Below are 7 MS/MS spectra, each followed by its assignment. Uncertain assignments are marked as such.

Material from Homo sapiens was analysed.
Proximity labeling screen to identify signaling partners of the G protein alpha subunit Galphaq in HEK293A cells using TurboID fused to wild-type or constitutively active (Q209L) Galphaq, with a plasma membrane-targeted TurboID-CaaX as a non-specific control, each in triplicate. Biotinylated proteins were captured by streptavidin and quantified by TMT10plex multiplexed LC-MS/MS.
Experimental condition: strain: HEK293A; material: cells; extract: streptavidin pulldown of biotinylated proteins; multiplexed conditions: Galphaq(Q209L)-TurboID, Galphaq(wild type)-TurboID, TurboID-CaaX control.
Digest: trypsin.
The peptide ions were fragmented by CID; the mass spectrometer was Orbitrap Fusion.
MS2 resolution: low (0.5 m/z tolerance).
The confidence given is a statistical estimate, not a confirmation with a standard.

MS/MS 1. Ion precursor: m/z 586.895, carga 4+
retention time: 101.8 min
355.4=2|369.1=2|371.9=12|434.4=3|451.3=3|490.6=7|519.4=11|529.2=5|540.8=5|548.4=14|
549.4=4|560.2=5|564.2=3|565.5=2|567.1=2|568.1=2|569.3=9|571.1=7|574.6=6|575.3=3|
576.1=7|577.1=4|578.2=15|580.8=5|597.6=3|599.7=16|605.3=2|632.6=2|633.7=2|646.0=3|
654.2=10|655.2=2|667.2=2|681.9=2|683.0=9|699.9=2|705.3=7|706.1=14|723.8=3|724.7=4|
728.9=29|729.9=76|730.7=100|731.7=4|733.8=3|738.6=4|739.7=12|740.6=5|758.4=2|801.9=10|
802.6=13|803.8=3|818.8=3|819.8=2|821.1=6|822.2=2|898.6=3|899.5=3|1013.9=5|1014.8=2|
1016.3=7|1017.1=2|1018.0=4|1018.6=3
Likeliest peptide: (tmtpro)-K(tmtpro)ELTLLGK(tmtpro)PK(tmtpro) selected as M+1
Estimated probability: 0.99
Assignments:
355.4=2 "?"|369.1=2 "?"|371.9=12 "?"|434.4=3 "?"|451.3=3 "y(1)"|490.6=7 "?"|519.4=11 "y(4)++"|529.2=5 "?"|540.8=5 "?"|548.4=14 "y(2)"|
549.4=4 "y(2) M+1"|560.2=5 "?"|564.2=3 "?"|565.5=2 "?"|567.1=2 "?"|568.1=2 "?"|569.3=9 "?"|571.1=7 "?"|574.6=6 "?"|575.3=3 "?"|
576.1=7 "y(5)++"|577.1=4 "?"|578.2=15 "?"|580.8=5 "?"|597.6=3 "b(5)++"|599.7=16 "b(8)+++"|605.3=2 "?"|632.6=2 "y(6)++"|633.7=2 "?"|646.0=3 "?"|
654.2=10 "b(6)++"|655.2=2 "?"|667.2=2 "?"|681.9=2 "?"|683.0=9 "?"|699.9=2 "?"|705.3=7 "?"|706.1=14 "?"|723.8=3 "?"|724.7=4 "?"|
728.9=29 "?"|729.9=76 "?"|730.7=100 "y(8)-H2O++"|731.7=4 "?"|733.8=3 "?"|738.6=4 "?"|739.7=12 "y(8)++"|740.6=5 "?"|758.4=2 "?"|801.9=10 "?"|
802.6=13 "?"|803.8=3 "?"|818.8=3 "?"|819.8=2 "?"|821.1=6 "?"|822.2=2 "?"|898.6=3 "b(8)++"|899.5=3 "?"|1013.9=5 "?"|1014.8=2 "?"|
1016.3=7 "?"|1017.1=2 "?"|1018.0=4 "?"|1018.6=3 "?"

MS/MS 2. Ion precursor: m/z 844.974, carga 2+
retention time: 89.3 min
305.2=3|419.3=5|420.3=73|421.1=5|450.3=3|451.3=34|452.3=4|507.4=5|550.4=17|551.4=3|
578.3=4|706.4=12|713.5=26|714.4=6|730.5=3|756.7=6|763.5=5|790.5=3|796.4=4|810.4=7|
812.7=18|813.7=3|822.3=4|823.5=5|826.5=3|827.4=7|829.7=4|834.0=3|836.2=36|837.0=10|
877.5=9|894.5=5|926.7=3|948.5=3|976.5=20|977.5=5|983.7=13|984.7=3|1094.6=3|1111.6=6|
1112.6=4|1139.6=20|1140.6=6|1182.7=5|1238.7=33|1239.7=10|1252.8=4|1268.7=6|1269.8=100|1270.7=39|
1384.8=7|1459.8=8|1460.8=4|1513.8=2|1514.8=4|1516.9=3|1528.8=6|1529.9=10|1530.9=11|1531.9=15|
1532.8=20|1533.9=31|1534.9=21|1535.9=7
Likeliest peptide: (tmtpro)-N(deam)SAQGNVYVK(tmtpro)
Estimated probability: 0.98
Assignments:
305.2=3 "?"|419.3=5 "?"|420.3=73 "b(1)"|421.1=5 "b(1) M+1"|450.3=3 "?"|451.3=34 "y(1)"|452.3=4 "y(1) M+1"|507.4=5 "b(2)"|550.4=17 "a(3) or y(2)"|551.4=3 "?"|
578.3=4 "b(3)"|706.4=12 "b(4)"|713.5=26 "y(3)"|714.4=6 "y(3) M+1"|730.5=3 "?"|756.7=6 "?"|763.5=5 "b(5)"|790.5=3 "?"|796.4=4 "?"|810.4=7 "?"|
812.7=18 "y(4)"|813.7=3 "y(4) M+1"|822.3=4 "?"|823.5=5 "?"|826.5=3 "?"|827.4=7 "?"|829.7=4 "?"|834.0=3 "?"|836.2=36 "precursor-H2O++"|837.0=10 "?"|
877.5=9 "b(6)"|894.5=5 "?"|926.7=3 "y(5)"|948.5=3 "a(7)"|976.5=20 "b(7)"|977.5=5 "b(7) M+1"|983.7=13 "y(6)"|984.7=3 "y(6) M+1"|1094.6=3 "y(7)-NH3"|1111.6=6 "?"|
1112.6=4 "?"|1139.6=20 "b(8)"|1140.6=6 "b(8) M+1"|1182.7=5 "y(8)"|1238.7=33 "b(9)"|1239.7=10 "b(9) M+1"|1252.8=4 "y(9)-NH3"|1268.7=6 "?"|1269.8=100 "y(9)"|1270.7=39 "y(9) M+1"|
1384.8=7 "?"|1459.8=8 "?"|1460.8=4 "?"|1513.8=2 "?"|1514.8=4 "?"|1516.9=3 "?"|1528.8=6 "?"|1529.9=10 "?"|1530.9=11 "?"|1531.9=15 "?"|
1532.8=20 "?"|1533.9=31 "?"|1534.9=21 "?"|1535.9=7 "?"

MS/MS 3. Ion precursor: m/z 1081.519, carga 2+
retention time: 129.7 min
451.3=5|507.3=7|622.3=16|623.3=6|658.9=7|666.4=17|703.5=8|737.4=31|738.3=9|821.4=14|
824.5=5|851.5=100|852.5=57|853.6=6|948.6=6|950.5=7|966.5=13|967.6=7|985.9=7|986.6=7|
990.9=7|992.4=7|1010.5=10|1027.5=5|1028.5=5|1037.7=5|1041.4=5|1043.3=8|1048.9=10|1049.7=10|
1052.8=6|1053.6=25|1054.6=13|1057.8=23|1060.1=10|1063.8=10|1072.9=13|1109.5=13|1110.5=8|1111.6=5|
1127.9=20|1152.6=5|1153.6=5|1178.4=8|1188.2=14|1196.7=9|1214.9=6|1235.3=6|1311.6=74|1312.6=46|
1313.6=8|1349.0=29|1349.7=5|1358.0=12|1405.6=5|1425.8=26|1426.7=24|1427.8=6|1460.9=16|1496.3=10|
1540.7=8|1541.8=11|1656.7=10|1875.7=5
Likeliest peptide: (tmtpro)-SDDDSWVSN(deam)GTYLELR
Estimated probability: 0.98
Assignments:
451.3=5 "?"|507.3=7 "b(2)"|622.3=16 "b(3)"|623.3=6 "b(3) M+1"|658.9=7 "?"|666.4=17 "?"|703.5=8 "?"|737.4=31 "b(4)"|738.3=9 "b(4) M+1"|821.4=14 "?"|
824.5=5 "b(5)"|851.5=100 "y(7)"|852.5=57 "y(7) M+1"|853.6=6 "?"|948.6=6 "y(8)-H2O"|950.5=7 "?"|966.5=13 "y(8)"|967.6=7 "y(8) M+1"|985.9=7 "?"|986.6=7 "?"|
990.9=7 "?"|992.4=7 "b(6)-H2O"|1010.5=10 "b(6)"|1027.5=5 "?"|1028.5=5 "?"|1037.7=5 "?"|1041.4=5 "?"|1043.3=8 "?"|1048.9=10 "?"|1049.7=10 "?"|
1052.8=6 "?"|1053.6=25 "y(9)"|1054.6=13 "y(9) M+1"|1057.8=23 "?"|1060.1=10 "?"|1063.8=10 "?"|1072.9=13 "precursor-H2O++"|1109.5=13 "b(7)"|1110.5=8 "b(7) M+1"|1111.6=5 "?"|
1127.9=20 "?"|1152.6=5 "y(10)"|1153.6=5 "?"|1178.4=8 "?"|1188.2=14 "?"|1196.7=9 "b(8)"|1214.9=6 "?"|1235.3=6 "?"|1311.6=74 "b(9)"|1312.6=46 "b(9) M+1"|
1313.6=8 "?"|1349.0=29 "?"|1349.7=5 "?"|1358.0=12 "?"|1405.6=5 "?"|1425.8=26 "y(12)"|1426.7=24 "y(12) M+1"|1427.8=6 "?"|1460.9=16 "?"|1496.3=10 "?"|
1540.7=8 "y(13)"|1541.8=11 "?"|1656.7=10 "?"|1875.7=5 "?"

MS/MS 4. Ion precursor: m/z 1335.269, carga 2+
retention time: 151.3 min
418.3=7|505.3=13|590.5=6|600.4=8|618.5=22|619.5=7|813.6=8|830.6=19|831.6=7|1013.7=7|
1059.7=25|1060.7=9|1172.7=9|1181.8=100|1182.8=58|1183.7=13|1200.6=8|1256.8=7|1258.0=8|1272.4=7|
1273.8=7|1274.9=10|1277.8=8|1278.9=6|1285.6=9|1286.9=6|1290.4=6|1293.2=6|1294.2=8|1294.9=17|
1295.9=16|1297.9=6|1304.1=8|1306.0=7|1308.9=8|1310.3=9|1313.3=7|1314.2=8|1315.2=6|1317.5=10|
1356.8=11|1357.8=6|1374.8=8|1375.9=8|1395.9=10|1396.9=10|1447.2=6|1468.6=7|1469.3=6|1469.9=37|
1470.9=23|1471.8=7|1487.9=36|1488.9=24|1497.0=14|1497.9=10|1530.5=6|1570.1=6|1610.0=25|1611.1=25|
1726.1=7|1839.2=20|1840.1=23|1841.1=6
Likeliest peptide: (tmtpro)-LSLPDNDLTTLPASIANLINLR selected as M+1
Estimated probability: 0.98
Assignments:
418.3=7 "b(1)"|505.3=13 "b(2)"|590.5=6 "a(3)"|600.4=8 "b(3)-H2O"|618.5=22 "b(3)"|619.5=7 "b(3) M+1"|813.6=8 "y(7)"|830.6=19 "b(5)"|831.6=7 "b(5) M+1"|1013.7=7 "y(9)"|
1059.7=25 "b(7)"|1060.7=9 "b(7) M+1"|1172.7=9 "b(8)"|1181.8=100 "y(11)"|1182.8=58 "y(11) M+1"|1183.7=13 "?"|1200.6=8 "?"|1256.8=7 "b(9)-NH3"|1258.0=8 "?"|1272.4=7 "?"|
1273.8=7 "b(9)"|1274.9=10 "?"|1277.8=8 "y(12)-NH3"|1278.9=6 "y(12)-NH3 M+1"|1285.6=9 "?"|1286.9=6 "?"|1290.4=6 "?"|1293.2=6 "?"|1294.2=8 "?"|1294.9=17 "y(12)"|
1295.9=16 "y(12) M+1"|1297.9=6 "?"|1304.1=8 "?"|1306.0=7 "?"|1308.9=8 "?"|1310.3=9 "?"|1313.3=7 "?"|1314.2=8 "?"|1315.2=6 "?"|1317.5=10 "?"|
1356.8=11 "b(10)-H2O"|1357.8=6 "?"|1374.8=8 "b(10)"|1375.9=8 "b(10) M+1"|1395.9=10 "y(13)"|1396.9=10 "y(13) M+1"|1447.2=6 "?"|1468.6=7 "?"|1469.3=6 "?"|1469.9=37 "b(11)-H2O"|
1470.9=23 "?"|1471.8=7 "?"|1487.9=36 "b(11)"|1488.9=24 "b(11) M+1"|1497.0=14 "y(14)"|1497.9=10 "y(14) M+1"|1530.5=6 "?"|1570.1=6 "?"|1610.0=25 "y(15)"|1611.1=25 "y(15) M+1"|
1726.1=7 "b(14)-NH3"|1839.2=20 "y(17)"|1840.1=23 "y(17) M+1"|1841.1=6 "?"

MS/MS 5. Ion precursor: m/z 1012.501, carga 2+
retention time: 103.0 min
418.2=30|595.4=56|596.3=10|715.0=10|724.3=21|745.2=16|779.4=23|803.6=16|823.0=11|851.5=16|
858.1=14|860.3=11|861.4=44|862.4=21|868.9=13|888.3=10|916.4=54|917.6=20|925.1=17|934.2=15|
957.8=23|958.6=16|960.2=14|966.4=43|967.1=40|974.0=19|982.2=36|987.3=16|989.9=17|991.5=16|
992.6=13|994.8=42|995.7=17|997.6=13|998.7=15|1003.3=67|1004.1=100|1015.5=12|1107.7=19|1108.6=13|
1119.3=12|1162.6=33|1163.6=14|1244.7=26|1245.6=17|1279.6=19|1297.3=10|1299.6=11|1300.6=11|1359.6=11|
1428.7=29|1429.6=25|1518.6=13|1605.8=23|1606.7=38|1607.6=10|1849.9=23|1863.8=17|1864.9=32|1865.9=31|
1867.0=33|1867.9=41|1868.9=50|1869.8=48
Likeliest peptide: (tmtpro)-LSC(cam)NHVFHEFC(cam)IR selected as M+1
Estimated probability: 0.99
Assignments:
418.2=30 "b(1)"|595.4=56 "y(4)"|596.3=10 "y(4) M+1"|715.0=10 "b(9)++"|724.3=21 "y(5)"|745.2=16 "?"|779.4=23 "b(4)"|803.6=16 "y(12)++"|823.0=11 "?"|851.5=16 "?"|
858.1=14 "?"|860.3=11 "?"|861.4=44 "y(6)"|862.4=21 "y(6) M+1"|868.9=13 "?"|888.3=10 "?"|916.4=54 "b(5)"|917.6=20 "b(5) M+1"|925.1=17 "b(12)++"|934.2=15 "?"|
957.8=23 "?"|958.6=16 "?"|960.2=14 "?"|966.4=43 "?"|967.1=40 "?"|974.0=19 "?"|982.2=36 "?"|987.3=16 "?"|989.9=17 "?"|991.5=16 "y(7)-NH3"|
992.6=13 "y(7)-NH3 M+1"|994.8=42 "?"|995.7=17 "?"|997.6=13 "b(6)-H2O"|998.7=15 "?"|1003.3=67 "precursor-H2O++"|1004.1=100 "?"|1015.5=12 "b(6)"|1107.7=19 "y(8)"|1108.6=13 "y(8) M+1"|
1119.3=12 "?"|1162.6=33 "b(7)"|1163.6=14 "b(7) M+1"|1244.7=26 "y(9)"|1245.6=17 "y(9) M+1"|1279.6=19 "?"|1297.3=10 "?"|1299.6=11 "b(8)"|1300.6=11 "?"|1359.6=11 "?"|
1428.7=29 "b(9)"|1429.6=25 "b(9) M+1"|1518.6=13 "y(11)"|1605.8=23 "y(12)"|1606.7=38 "?"|1607.6=10 "?"|1849.9=23 "?"|1863.8=17 "?"|1864.9=32 "?"|1865.9=31 "?"|
1867.0=33 "?"|1867.9=41 "?"|1868.9=50 "?"|1869.8=48 "?"

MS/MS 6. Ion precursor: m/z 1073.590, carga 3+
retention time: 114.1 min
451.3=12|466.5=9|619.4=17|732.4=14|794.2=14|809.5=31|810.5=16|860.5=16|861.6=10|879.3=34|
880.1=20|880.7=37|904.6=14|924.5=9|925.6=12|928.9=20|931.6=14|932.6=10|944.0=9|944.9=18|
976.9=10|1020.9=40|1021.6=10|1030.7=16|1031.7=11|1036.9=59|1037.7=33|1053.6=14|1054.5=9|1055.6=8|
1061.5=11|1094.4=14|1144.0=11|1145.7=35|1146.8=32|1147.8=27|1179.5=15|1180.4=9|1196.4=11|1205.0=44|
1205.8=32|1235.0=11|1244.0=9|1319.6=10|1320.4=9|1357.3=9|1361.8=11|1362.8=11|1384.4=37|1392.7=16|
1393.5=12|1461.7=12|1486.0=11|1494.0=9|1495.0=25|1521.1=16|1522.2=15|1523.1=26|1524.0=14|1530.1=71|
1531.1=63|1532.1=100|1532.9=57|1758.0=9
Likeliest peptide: (tmtpro)-EANIQAVDSEVGLTK(tmtpro)EDTQ(deam)EK(tmtpro) selected as M+1
Estimated probability: 0.85
Assignments:
451.3=12 "y(1)"|466.5=9 "?"|619.4=17 "b(3)"|732.4=14 "b(4)"|794.2=14 "?"|809.5=31 "?"|810.5=16 "?"|860.5=16 "b(5)"|861.6=10 "b(5) M+1"|879.3=34 "y(10)++"|
880.1=20 "?"|880.7=37 "?"|904.6=14 "?"|924.5=9 "?"|925.6=12 "y(5)"|928.9=20 "y(11)++ or y(20)+++"|931.6=14 "b(6)"|932.6=10 "b(6) M+1"|944.0=9 "?"|944.9=18 "?"|
976.9=10 "?"|1020.9=40 "?"|1021.6=10 "?"|1030.7=16 "b(7)"|1031.7=11 "b(7) M+1"|1036.9=59 "y(13)++"|1037.7=33 "?"|1053.6=14 "?"|1054.5=9 "?"|1055.6=8 "?"|
1061.5=11 "?"|1094.4=14 "?"|1144.0=11 "y(15)++"|1145.7=35 "b(8)"|1146.8=32 "b(8) M+1"|1147.8=27 "?"|1179.5=15 "y(16)++"|1180.4=9 "?"|1196.4=11 "?"|1205.0=44 "b(17)++"|
1205.8=32 "?"|1235.0=11 "?"|1244.0=9 "y(17)++"|1319.6=10 "b(19)++"|1320.4=9 "?"|1357.3=9 "y(19)++"|1361.8=11 "b(10)"|1362.8=11 "b(10) M+1"|1384.4=37 "b(20)++"|1392.7=16 "y(20)++"|
1393.5=12 "?"|1461.7=12 "?"|1486.0=11 "?"|1494.0=9 "?"|1495.0=25 "?"|1521.1=16 "?"|1522.2=15 "?"|1523.1=26 "?"|1524.0=14 "?"|1530.1=71 "?"|
1531.1=63 "?"|1532.1=100 "?"|1532.9=57 "?"|1758.0=9 "y(10)"

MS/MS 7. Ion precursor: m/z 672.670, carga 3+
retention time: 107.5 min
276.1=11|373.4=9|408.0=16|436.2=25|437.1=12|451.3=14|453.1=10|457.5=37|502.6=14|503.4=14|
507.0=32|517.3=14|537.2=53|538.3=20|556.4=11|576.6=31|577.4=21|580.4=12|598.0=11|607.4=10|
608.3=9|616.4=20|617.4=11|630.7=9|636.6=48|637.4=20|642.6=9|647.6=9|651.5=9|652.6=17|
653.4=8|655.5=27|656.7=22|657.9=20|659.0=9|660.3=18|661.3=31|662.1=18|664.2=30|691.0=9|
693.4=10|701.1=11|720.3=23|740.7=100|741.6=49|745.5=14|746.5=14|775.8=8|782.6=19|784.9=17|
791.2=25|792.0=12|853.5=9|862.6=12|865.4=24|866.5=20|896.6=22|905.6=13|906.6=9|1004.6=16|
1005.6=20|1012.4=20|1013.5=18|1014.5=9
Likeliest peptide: (tmtpro)-LVVEC(cam)VM(ox)NN(deam)VTC(cam)TR
Estimated probability: 0.80
Lower-ranked matches: (tmtpro)-LVVEC(cam)VM(ox)N(deam)NVTC(cam)TR (0.15)
Assignments for the leading candidate:
276.1=11 "y(2)"|373.4=9 "?"|408.0=16 "?"|436.2=25 "y(3)"|437.1=12 "?"|451.3=14 "?"|453.1=10 "?"|457.5=37 "?"|502.6=14 "?"|503.4=14 "?"|
507.0=32 "y(8)++"|517.3=14 "b(2)"|537.2=53 "y(4)"|538.3=20 "y(4) M+1"|556.4=11 "y(9)++"|576.6=31 "b(7)++"|577.4=21 "?"|580.4=12 "?"|598.0=11 "?"|607.4=10 "?"|
608.3=9 "?"|616.4=20 "b(3)"|617.4=11 "?"|630.7=9 "?"|636.6=48 "y(10)++"|637.4=20 "?"|642.6=9 "?"|647.6=9 "?"|651.5=9 "?"|652.6=17 "?"|
653.4=8 "?"|655.5=27 "?"|656.7=22 "?"|657.9=20 "?"|659.0=9 "?"|660.3=18 "?"|661.3=31 "?"|662.1=18 "?"|664.2=30 "?"|691.0=9 "b(9)++"|
693.4=10 "?"|701.1=11 "y(11)++"|720.3=23 "?"|740.7=100 "b(10)++"|741.6=49 "?"|745.5=14 "b(4)"|746.5=14 "?"|775.8=8 "?"|782.6=19 "?"|784.9=17 "?"|
791.2=25 "?"|792.0=12 "?"|853.5=9 "?"|862.6=12 "?"|865.4=24 "y(7)"|866.5=20 "?"|896.6=22 "?"|905.6=13 "b(5)"|906.6=9 "b(5) M+1"|1004.6=16 "b(6)"|
1005.6=20 "?"|1012.4=20 "y(8)"|1013.5=18 "?"|1014.5=9 "?"